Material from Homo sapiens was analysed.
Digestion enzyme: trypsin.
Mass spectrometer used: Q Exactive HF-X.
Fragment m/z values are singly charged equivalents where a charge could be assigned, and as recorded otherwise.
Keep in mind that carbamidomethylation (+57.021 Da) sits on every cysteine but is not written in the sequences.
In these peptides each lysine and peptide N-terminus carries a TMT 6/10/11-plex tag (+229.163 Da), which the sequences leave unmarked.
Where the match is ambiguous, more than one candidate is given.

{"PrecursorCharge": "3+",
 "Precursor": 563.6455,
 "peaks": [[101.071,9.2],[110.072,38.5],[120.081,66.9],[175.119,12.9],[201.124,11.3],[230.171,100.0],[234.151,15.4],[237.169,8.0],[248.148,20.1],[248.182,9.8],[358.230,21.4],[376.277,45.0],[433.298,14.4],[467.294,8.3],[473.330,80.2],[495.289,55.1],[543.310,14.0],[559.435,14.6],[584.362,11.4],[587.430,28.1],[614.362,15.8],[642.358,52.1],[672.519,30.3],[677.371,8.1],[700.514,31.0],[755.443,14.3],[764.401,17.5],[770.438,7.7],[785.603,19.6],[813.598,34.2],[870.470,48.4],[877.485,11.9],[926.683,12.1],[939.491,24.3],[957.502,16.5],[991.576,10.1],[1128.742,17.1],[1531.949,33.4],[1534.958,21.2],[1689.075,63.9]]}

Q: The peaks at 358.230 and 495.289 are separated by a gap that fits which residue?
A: The gap amounts to 137.059; the matching residue is histidine (H) at residue mass 137.059.

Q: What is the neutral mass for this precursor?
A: 1687.915 Da, where the mass equals 3 times (m/z − 1.00728).

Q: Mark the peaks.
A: 230.171 -> whole tag | 473.330 -> y2 | 120.081 -> imm(F) | 495.289 -> b2 | 642.358 -> b3 | 870.470 -> b5 | 376.277 -> y1 | 110.072 -> imm(H) | 939.491 -> b6-H2O | 358.230 -> b1 | 248.148 -> b2^2 | 957.502 -> b6 | 614.362 -> a3 | 755.443 -> b4 | 584.362 -> y3-NH3 | 101.071 -> imm(Q) | 467.294 -> a2 | 237.169 -> y2^2

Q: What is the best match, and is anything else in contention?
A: QHFLDSMQPK
Certainty: 0.99

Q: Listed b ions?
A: b1, b2, b3, b4, b5 and b6.

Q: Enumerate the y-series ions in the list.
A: y1 and y2.

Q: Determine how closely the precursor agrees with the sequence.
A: m/z calculated: 563.6447. Resulting error: +1.5 ppm.

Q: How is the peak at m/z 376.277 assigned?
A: The m/z 376.277 peak is y1, meaning the last residue (K), charge 1+.